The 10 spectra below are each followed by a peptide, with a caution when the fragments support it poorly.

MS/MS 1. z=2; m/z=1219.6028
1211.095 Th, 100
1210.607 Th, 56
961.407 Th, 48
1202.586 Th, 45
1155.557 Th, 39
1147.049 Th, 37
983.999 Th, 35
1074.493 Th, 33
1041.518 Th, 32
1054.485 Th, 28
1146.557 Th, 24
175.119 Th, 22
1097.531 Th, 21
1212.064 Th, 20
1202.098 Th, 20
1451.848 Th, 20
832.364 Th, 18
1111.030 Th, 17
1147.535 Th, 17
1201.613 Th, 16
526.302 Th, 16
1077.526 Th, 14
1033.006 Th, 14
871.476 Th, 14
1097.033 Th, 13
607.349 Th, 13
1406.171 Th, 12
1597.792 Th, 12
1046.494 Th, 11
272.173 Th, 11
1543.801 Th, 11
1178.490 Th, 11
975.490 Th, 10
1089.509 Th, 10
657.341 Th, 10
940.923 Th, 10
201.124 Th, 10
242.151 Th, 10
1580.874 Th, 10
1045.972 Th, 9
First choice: DEPGTEVRITYRELLETTC[Carbamidomethyl]R 30%; alternatively GAIDDLQQGELEAFIQNLNLAK with a potassium ion in place of a proton (+37.956 Da) (unlocalised) 15%; alternatively another sequence or form 55%
More than one sequence is compatible with the scan.
Fragment annotation (top candidate):
- 175.119: y1
- 1210.607: precursor-H2O(2+)
- 1211.095: precursor-NH3(2+)

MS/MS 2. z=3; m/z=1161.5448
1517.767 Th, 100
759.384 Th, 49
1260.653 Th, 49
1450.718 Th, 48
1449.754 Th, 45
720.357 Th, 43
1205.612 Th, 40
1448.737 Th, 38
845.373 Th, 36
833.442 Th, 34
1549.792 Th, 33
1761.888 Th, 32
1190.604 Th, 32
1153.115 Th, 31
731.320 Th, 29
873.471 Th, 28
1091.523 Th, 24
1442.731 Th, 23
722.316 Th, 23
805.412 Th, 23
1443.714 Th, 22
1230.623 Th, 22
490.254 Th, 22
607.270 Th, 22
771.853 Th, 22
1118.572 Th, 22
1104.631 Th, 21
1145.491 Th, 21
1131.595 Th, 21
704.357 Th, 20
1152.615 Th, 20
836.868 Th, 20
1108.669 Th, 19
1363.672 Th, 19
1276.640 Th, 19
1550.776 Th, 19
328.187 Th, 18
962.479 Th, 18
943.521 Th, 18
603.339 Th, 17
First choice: TPLMMAAEN[Deamidated]GQTNTVEMLVSSASAELTLQDNSK 70%; alternatively another sequence or form 30%
Fragment annotation:
- 704.357: y6
- 805.412: y7
- 1118.572: y10
- 1205.612: y11
- 1276.640: y12
- 1363.672: y13
- 1450.718: y14
- 1549.792: y15
- 1145.491: b11

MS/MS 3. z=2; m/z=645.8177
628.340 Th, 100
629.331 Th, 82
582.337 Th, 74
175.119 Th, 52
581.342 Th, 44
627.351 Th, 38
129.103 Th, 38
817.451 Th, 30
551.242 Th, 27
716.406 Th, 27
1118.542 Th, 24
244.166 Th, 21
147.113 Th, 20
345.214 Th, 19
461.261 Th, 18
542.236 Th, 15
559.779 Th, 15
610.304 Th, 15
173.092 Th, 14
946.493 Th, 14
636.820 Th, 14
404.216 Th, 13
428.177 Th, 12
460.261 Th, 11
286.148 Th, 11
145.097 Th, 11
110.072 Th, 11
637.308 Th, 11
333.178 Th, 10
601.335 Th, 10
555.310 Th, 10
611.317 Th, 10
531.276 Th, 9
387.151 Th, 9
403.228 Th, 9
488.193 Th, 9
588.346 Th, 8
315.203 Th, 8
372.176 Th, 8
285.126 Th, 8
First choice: ATGDETGAK[Carbamidomethyl]VER 80%; alternatively ATGDETGAKVE[Carbamidomethyl]R 10%
Same sequence; the site is what is uncertain.
Fragment annotation (top candidate):
- 175.119: y1
- 403.228: y3
- 588.346: y4
- 716.406: y6
- 817.451: y7
- 946.493: y8
- 1118.542: y10
- 559.779: y10(2+)
- 610.304: y11(2+)
- 173.092: b2
- 286.148: y2-H2O
- 145.097: a2
- 636.820: precursor-H2O(2+)
- 637.308: precursor-NH3(2+)

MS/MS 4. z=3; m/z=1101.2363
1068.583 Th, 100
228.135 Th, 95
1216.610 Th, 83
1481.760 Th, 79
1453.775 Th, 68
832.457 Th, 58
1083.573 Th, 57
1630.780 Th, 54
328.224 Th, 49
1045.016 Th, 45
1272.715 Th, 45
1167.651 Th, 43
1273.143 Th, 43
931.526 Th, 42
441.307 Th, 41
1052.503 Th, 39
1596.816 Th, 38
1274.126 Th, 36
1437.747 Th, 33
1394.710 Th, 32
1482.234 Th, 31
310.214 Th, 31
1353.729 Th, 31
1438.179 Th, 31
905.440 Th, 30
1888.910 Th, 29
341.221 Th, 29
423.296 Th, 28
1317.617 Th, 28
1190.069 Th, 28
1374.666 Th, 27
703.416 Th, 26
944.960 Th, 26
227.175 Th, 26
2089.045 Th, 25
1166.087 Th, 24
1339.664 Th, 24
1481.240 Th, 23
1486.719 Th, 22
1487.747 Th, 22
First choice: IITLLLAN[Deamidated]AGVFDDTLGSFSTVFGEEWKEK 35%; alternatively another sequence or form 65%
Fragment annotation:
- 905.440: y7
- 1052.503: y8
- 1339.664: y11
- 1486.719: y12
- 1630.780: y14
- 1374.666: y25(2+)
- 1487.747: y27(2+)
- 227.175: b2
- 328.224: b3
- 441.307: b4
- 310.214: b3-H2O
- 423.296: b4-H2O
- 228.135: int. AGV

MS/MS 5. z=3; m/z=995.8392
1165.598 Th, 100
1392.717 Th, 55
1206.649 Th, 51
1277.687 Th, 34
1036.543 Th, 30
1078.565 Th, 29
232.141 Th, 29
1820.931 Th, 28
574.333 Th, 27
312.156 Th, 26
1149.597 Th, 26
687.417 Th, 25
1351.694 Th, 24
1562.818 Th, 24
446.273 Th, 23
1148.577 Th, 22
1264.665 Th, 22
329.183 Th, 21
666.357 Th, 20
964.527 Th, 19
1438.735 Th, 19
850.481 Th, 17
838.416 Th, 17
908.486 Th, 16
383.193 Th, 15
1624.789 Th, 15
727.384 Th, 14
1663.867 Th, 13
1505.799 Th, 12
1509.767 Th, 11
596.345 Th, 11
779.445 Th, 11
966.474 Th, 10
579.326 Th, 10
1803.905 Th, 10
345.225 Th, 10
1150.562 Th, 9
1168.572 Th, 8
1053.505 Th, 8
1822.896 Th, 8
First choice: unknown

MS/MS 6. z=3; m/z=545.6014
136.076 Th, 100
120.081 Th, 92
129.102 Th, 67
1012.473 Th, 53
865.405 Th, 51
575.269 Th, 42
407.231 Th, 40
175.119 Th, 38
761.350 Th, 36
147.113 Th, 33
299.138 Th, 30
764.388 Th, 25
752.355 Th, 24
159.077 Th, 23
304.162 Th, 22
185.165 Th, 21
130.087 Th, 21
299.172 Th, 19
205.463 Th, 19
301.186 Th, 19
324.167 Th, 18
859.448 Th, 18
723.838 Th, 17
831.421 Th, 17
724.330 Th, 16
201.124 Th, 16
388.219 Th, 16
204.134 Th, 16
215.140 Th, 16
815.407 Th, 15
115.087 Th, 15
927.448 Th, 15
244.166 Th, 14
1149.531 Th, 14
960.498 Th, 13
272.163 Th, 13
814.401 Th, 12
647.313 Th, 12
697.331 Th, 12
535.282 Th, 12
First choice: IE[Carbamidomethyl]SVHFSDQFSGPK 45%; alternatively [Carbamidomethyl]-IESVHFSDQFSGPK 30%; alternatively another sequence or form 25%
Same sequence; the site is what is uncertain.
Fragment annotation (top candidate):
- 147.113: y1
- 244.166: y2
- 301.186: y3
- 388.219: y4
- 535.282: y5
- 865.405: y8
- 1012.473: y9
- 1149.531: y10
- 575.269: y10(2+)
- 761.350: y13(2+)
- 129.102: y1-H2O
- 130.087: y1-NH3
- 272.163: a2
- 324.167: int. SVH
- 120.081: imm(F)

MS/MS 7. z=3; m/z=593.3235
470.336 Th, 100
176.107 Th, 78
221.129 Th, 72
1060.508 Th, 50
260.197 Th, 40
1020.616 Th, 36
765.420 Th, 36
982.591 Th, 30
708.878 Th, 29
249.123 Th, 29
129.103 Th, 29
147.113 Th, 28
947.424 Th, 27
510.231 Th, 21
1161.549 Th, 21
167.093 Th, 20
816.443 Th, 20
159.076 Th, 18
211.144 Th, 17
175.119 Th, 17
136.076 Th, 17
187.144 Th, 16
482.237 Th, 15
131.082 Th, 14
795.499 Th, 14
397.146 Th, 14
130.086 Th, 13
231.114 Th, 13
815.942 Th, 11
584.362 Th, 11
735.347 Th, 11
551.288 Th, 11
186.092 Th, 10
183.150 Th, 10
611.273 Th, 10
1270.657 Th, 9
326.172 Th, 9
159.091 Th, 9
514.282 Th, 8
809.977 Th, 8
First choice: FTISDH[Carbamidomethyl]PQPIDPLLK 55%; alternatively FTISD[Carbamidomethyl]HPQPIDPLLK 15%; alternatively another sequence or form 30%
Same sequence; the site is what is uncertain.
Fragment annotation (top candidate):
- 147.113: y1
- 260.197: y2
- 187.144: y3(2+)
- 470.336: y4
- 795.499: y7
- 1020.616: y9
- 708.878: y12(2+)
- 765.420: y13(2+)
- 815.942: y14(2+)
- 249.123: b2
- 129.103: y1-H2O
- 130.086: y1-NH3
- 231.114: b2-H2O
- 221.129: a2
- 183.150: int. PI-CO
- 211.144: int. PI
- 326.172: int. PID
- 397.146: int. SDH[Carbamidomethyl]
- 510.231: int. ISDH[Carbamidomethyl]
- 816.443: y14(2+) isotope

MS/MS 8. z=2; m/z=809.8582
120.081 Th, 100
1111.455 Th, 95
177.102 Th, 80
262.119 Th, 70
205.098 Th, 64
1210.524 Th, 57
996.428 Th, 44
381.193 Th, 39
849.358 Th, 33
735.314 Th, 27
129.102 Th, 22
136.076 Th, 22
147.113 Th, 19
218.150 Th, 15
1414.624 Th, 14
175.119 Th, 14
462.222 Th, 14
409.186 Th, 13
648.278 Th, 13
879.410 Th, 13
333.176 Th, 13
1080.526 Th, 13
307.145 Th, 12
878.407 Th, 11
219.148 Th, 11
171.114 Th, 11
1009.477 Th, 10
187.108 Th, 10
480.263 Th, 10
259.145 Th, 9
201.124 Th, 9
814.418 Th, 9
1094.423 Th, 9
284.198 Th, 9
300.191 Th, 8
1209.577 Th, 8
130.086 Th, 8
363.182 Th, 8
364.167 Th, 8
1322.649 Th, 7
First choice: GFGFVDFNSE[Carbamidomethyl]EDAK 70%; alternatively another sequence or form 30%
Fragment annotation:
- 147.113: y1
- 218.150: y2
- 333.176: y3
- 462.222: y4
- 648.278: y5
- 735.314: y6
- 849.358: y7
- 996.428: y8
- 1111.455: y9
- 1210.524: y10
- 1414.624: y12
- 205.098: b2
- 262.119: b3
- 409.186: b4
- 129.102: y1-H2O
- 130.086: y1-NH3
- 201.124: y2-NH3
- 1094.423: y9-NH3
- 177.102: a2
- 381.193: a4
- 120.081: imm(F)

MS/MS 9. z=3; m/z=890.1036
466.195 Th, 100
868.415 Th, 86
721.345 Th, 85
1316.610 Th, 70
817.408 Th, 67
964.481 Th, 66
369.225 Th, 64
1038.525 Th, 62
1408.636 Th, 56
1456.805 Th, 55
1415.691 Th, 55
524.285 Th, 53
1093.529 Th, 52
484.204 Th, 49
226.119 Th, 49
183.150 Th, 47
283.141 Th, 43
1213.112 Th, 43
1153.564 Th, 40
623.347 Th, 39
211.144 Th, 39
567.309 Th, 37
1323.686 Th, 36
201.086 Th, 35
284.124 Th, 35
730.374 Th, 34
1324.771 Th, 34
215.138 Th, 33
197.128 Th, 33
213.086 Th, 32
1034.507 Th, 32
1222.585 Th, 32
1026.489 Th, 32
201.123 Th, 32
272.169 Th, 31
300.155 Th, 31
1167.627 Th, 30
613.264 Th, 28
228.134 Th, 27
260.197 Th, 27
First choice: IGWSLTTSGMLLGEEEFSYGYSLK 85%; alternatively another sequence or form 15%
Backbone bonds with an ion: 9 of 23
Fragment annotation:
- 260.197: y2
- 567.309: y5
- 730.374: y6
- 817.408: y7
- 964.481: y8
- 1093.529: y9
- 1222.585: y10
- 1408.636: y12
- 1034.507: b10
- 300.155: int. LGE

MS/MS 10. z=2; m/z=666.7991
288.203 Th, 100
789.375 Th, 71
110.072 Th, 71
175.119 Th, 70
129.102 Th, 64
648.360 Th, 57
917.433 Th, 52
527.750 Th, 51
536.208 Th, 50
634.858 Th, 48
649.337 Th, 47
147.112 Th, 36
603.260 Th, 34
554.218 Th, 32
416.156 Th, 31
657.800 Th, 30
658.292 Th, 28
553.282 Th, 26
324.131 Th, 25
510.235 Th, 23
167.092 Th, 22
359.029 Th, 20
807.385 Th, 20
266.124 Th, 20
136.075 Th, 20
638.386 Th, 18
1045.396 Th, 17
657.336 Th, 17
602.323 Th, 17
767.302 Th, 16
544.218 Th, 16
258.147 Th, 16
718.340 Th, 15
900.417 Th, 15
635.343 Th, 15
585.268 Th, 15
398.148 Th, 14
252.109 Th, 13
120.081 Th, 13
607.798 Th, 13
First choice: YDHQAEE[Carbamidomethyl]DLR 30%; alternatively YDHQAE[Carbamidomethyl]EDLR 25%; alternatively YDHQAEED[Carbamidomethyl]LR 15%; alternatively another sequence or form 30%
Same sequence; the site is what is uncertain.
Fragment annotation (top candidate):
- 175.119: y1
- 288.203: y2
- 718.340: y5
- 789.375: y6
- 917.433: y7
- 527.750: y8(2+)
- 585.268: y9(2+)
- 416.156: b3
- 544.218: b4
- 1045.396: b8
- 900.417: y7-NH3
- 398.148: b3-H2O
- 657.800: precursor-H2O(2+)
- 658.292: precursor-NH3(2+)
- 266.124: int. HQ
- 110.072: imm(H)
- 136.075: imm(Y)

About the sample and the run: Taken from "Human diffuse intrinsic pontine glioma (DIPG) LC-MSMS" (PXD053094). Sample from Homo sapiens. Enzymatic digestion was performed using trypsin. Precursors were fragmented using HCD; instrument: Q Exactive HF.